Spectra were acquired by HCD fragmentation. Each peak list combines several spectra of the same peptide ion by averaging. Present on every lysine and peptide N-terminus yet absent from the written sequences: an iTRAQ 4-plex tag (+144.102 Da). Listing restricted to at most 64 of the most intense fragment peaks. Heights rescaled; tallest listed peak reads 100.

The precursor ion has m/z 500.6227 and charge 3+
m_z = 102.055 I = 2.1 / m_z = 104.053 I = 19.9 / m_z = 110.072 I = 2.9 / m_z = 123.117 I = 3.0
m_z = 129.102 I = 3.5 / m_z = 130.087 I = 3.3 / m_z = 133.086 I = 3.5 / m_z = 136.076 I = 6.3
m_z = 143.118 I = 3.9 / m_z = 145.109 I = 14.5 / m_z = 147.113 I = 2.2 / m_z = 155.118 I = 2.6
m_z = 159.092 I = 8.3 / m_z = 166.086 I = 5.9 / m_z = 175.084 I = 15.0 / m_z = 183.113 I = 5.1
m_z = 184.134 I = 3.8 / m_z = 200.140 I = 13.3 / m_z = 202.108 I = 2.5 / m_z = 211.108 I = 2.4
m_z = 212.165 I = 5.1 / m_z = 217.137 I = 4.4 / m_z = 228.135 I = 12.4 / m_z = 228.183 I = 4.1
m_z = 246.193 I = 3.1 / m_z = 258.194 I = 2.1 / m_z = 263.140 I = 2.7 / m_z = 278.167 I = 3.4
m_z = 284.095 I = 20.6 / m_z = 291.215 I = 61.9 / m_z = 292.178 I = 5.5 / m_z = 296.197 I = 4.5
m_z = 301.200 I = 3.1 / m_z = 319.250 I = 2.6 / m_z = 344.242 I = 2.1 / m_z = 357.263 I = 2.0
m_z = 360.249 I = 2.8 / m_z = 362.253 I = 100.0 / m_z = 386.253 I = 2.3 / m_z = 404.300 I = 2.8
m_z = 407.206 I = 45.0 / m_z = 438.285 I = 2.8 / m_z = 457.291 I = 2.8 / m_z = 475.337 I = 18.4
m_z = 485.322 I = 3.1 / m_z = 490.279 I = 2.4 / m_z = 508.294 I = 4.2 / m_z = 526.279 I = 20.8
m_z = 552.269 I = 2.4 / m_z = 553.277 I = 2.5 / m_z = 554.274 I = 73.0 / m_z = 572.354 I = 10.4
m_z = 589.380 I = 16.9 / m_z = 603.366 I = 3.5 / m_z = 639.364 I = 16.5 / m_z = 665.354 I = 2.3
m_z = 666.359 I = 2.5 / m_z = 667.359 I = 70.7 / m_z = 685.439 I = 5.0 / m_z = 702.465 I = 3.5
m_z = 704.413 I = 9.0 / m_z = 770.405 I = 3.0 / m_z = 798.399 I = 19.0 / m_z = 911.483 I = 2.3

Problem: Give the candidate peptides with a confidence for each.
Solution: FDFLMLNIAK
Confidence in the match: 0.99
Other possibilities: none

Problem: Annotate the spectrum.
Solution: 104.05 -> M immonium | 145.11 -> cleaved tag | 200.14 -> internal LN-CO | 228.14 -> internal LN | 291.22 -> y1 | 292.18 -> b1 | 344.24 -> y2-H2O | 362.25 -> y2 | 407.21 -> b2 | 475.34 -> y3 | 526.28 -> a3 | 554.27 -> b3 | 572.35 -> y4-NH3 | 589.38 -> y4 | 639.36 -> a4 | 667.36 -> b4 | 685.44 -> y5-NH3 | 702.47 -> y5 | 770.41 -> a5 | 798.40 -> b5 | 911.48 -> b6

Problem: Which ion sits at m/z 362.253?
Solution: m/z 362.253 is due to y2, that is, the last 2 residues (AK), charge 1+.

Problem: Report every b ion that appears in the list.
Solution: b1, b2, b3, b4, b5 and b6.

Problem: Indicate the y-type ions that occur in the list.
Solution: y1, y2, y3, y4 and y5.